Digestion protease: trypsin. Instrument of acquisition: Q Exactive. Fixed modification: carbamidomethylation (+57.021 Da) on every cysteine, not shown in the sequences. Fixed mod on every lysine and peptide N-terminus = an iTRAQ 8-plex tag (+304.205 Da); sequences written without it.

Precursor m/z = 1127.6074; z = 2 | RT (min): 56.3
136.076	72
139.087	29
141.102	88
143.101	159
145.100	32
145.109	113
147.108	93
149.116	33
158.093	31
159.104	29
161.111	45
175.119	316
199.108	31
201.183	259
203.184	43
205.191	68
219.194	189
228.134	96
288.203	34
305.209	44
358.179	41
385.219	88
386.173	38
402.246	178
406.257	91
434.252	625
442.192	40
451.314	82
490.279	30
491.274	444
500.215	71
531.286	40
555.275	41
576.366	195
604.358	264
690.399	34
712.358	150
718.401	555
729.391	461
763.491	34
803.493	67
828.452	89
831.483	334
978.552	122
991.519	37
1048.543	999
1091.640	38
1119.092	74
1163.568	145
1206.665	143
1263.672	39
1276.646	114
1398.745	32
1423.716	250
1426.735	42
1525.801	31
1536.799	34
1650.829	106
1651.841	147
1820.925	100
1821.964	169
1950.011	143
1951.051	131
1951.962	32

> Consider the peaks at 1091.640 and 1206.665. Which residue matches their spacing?
Peak-to-peak difference 115.025; matches aspartate (D), residue mass 115.027.

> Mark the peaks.
y1 +R 175.119
y2 +L 288.203
y3 +N 402.246
y4 +E 531.286
y6 +PT 729.391
y7 +V 828.452
y8 +Y 991.519
y9 +G 1048.543
y10 +D 1163.568
y11 +L 1276.646
y12 +F 1423.716
y12++ 712.358
y13 +I 1536.799
y14 +N 1650.829
y16 +GI 1820.925
b1 +E 434.252
b2 +G 491.274
b3 +I 604.358
b4 +N 718.401
b5 +I 831.483
b6 +F 978.552
b7 +L 1091.640
b8 +D 1206.665
b9 +G 1263.672
b10 +Y 1426.735
b11 +V 1525.801
y1-NH3 158.093
y3-NH3 385.219
a1 406.257
a3 576.366
a5 803.493
a10 1398.745
parent-NH3++ 1119.092
internal PT 199.108
internal IN 228.134
internal PTEN 442.192
internal PTENL 555.275
imm(Y) 136.076
intact tag 305.209
y14 M+1 1651.841

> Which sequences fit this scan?
EGINIFLDGYVPTENLR
P(correct): 0.99

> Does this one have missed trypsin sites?
None were missed.

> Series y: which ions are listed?
y1, y2, y3, y4, y6, y7, y8, y9, y10, y11, y12, y13, y14 and y16.

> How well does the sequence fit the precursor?
The theoretical m/z is 1127.6047, which gives an error of +2.4 ppm.

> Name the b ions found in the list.
b1, b2, b3, b4, b5, b6, b7, b8, b9, b10 and b11.